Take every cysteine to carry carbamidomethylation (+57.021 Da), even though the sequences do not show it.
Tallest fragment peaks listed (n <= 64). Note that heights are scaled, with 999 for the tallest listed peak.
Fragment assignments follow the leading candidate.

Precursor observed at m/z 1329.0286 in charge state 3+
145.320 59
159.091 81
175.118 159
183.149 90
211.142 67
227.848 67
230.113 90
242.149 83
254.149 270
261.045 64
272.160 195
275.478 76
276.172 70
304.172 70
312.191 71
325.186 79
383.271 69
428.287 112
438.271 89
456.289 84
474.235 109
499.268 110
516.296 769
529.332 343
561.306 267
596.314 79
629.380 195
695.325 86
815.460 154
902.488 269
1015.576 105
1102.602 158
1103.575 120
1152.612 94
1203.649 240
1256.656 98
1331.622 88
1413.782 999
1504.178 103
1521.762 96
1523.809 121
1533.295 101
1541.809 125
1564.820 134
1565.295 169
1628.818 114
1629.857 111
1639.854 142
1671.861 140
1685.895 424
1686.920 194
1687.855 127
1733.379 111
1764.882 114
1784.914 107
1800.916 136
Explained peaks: 175.118 [y1+ +R], 516.296 [y4+ +PML], 629.380 [y5+ +L], 815.460 [y6+ +W], 902.488 [y7+ +S], 1015.576 [y8+ +I], 1102.602 [y9+ +S], 1203.649 [y10+ +T], 1413.782 [y12+ +PI], 1685.895 [y15+ +GSQ], 1564.820 [y28++], 1671.861 [y30++ +DV], 1764.882 [y31++ +W], 272.160 [b3+ +GTL], 456.289 [b5+ +LA], 1800.916 [b16+], 1541.809 [b29++], 499.268 [y4-NH3+], 1639.854 [y30-CH4SO++], 254.149 [b3-H2O+], 438.271 [b5-H2O+], 1533.295 [b29-NH3++], 428.287 [a5+], 183.149 [internal-PI-CO], 211.142 [internal-PI], 230.113 [internal-TQ], 312.191 [internal-PIT], 474.235 [internal-SISW], 159.091 [immonium W]
Leading candidate: GTLLAWDVSTERPNM(+15.99)IGITQVGSQPITSISWLPMLR at M+1 [85%]
Molecular formula: C177H287N47O53S2
Monoisotopic mass: 3983.0649 Da
Share of listed intensity explained: 65%
Cleavages seen: 15 of 35
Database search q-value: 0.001
Precursor neutral mass: 3984.064 Da (M+1 peak)

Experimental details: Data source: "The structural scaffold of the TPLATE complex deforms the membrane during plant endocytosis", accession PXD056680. The sample originates from Arabidopsis thaliana. Purified TPLATE complex crosslinked with DSSO in solution, reduced, alkylated, Trypsin/LysC digested; nanoLC on 50 cm μPAC C18 column, Orbitrap Fusion Lumos data-dependent acquisition with stepped HCD. Protein cleavage by trypsin.